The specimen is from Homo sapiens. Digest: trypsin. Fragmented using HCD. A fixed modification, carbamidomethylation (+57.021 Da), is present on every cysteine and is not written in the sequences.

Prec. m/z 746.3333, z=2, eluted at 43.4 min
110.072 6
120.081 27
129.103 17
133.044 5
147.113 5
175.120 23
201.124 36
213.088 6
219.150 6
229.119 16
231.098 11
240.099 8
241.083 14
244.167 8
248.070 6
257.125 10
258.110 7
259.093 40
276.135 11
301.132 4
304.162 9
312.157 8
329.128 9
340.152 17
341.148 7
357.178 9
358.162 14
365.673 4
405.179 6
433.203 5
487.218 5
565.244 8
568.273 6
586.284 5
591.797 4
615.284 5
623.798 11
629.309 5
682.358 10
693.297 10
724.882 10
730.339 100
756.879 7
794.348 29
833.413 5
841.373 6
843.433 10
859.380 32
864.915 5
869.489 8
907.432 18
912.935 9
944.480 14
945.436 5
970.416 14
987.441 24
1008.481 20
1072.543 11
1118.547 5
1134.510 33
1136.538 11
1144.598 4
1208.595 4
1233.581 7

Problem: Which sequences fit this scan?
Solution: EEVFQEPAEEER (0.99)

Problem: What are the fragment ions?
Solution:
120.08  Imm-F
175.12  y1
231.10  a2
240.10  int QE-H2O
241.08  b2-H2O
258.11  int QE
259.09  b2
276.14  int FQ
304.16  y2
340.15  b3-H2O
358.16  b3
365.67  y6²⁺
405.18  int FQE
433.20  y3
487.22  b4-H2O
615.28  b5-H2O
730.34  y6
841.37  b7-H2O
859.38  b7
970.42  y8-NH3
987.44  y8
1134.51  y9
1233.58  y10
Probable co-eluting peptide: DIQQTLTQNM[Oxidation]ER/2 at m/z 746.86, with b2 229.12, b3 357.18, y4 565.24, b5 586.28, y5 693.30, y6 794.35, y7 907.43, y8 1008.48, y9 1136.54